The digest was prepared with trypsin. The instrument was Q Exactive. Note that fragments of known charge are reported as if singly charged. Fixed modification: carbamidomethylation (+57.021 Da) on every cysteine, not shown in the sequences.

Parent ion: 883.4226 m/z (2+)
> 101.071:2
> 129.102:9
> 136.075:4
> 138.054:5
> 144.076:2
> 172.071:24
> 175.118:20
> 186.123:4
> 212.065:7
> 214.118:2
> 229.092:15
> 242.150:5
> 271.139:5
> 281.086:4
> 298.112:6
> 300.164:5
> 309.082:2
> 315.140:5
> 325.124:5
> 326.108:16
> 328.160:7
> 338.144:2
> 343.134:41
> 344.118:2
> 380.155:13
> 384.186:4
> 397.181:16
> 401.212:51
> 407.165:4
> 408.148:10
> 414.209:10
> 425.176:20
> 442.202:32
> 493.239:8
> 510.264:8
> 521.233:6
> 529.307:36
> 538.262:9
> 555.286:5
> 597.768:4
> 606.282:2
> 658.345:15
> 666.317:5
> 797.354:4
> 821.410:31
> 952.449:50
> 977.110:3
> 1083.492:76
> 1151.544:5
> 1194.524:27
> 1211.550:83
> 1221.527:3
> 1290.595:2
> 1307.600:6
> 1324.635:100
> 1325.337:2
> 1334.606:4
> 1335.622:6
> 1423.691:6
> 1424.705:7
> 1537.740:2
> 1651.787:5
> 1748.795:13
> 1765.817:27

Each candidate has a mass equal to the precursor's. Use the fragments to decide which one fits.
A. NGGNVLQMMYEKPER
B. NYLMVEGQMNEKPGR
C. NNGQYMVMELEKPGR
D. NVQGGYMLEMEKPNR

A
How many b and y ions match? 18 for A, 2 for B, 4 for C and 3 for D.

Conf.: confident, 99%
Labelled peaks: 101.071: immonium Q | 136.075: immonium Y | 144.076: a2 | 172.071: b2 | 175.118: y1 | 186.123: internal NV-CO | 212.065: b3-NH3 | 214.118: internal NV | 229.092: b3 | 242.150: internal LQ | 271.139: internal GNV | 315.140: a4 | 325.124: b4-H2O | 326.108: b4-NH3 | 328.160: internal GGNV | 343.134: b4 | 384.186: y3-NH3 | 401.212: y3 | 414.209: a5 | 425.176: b5-NH3 | 442.202: b5 | 529.307: y4 | 538.262: b6-NH3 | 555.286: b6 | 597.768: y9-NH3++ | 606.282: y9++ | 658.345: y5 | 666.317: b7-NH3 | 797.354: b8-NH3 | 821.410: y6 | 952.449: y7 | 1083.492: y8 | 1194.524: y9-NH3 | 1211.550: y9 | 1307.600: y10-NH3 | 1324.635: y10 | 1423.691: y11 | 1424.705: y11 M+1 | 1537.740: y12 | 1651.787: y14 | 1765.817: parent